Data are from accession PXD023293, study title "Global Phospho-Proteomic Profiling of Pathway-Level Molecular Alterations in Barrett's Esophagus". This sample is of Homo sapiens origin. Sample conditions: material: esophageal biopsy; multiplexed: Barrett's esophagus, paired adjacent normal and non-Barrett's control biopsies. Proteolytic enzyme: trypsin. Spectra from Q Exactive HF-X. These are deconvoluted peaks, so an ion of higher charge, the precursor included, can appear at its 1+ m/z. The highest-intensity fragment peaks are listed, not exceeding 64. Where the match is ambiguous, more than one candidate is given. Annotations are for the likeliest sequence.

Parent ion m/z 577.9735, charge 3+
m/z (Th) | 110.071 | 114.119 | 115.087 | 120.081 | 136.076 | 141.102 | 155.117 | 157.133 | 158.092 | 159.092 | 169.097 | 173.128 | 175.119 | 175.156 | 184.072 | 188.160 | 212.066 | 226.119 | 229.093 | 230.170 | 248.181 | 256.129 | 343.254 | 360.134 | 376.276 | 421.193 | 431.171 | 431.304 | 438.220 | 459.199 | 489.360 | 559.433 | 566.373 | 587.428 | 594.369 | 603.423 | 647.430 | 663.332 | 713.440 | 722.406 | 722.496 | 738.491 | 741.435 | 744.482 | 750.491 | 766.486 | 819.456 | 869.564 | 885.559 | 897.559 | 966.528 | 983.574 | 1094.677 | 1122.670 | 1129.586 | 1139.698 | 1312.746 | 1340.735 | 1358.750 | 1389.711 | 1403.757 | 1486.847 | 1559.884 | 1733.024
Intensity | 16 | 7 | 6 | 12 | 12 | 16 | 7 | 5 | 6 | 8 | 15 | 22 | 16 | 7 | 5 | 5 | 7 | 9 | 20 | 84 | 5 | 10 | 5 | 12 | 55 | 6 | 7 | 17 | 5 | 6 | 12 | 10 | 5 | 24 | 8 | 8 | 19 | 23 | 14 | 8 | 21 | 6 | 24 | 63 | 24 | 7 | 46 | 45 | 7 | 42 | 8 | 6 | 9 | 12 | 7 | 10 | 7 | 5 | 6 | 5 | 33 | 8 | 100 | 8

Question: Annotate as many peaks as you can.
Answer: 376.276 (y1+), 489.360 (y2+), 647.430 (y4+), 744.482 (y5+), 229.093 (b2+), 360.134 (b3+), 431.171 (b4+), 897.559 (y7-NH3+), 212.066 (b2-NH3+), 256.129 (internal PAS), 459.199 (internal ASWN), 159.092 (W immonium), 230.170 (tag ion)

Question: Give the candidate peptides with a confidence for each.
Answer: NNMASWNAVPASIK(tmt) (high)

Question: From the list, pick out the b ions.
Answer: b2, b3 and b4.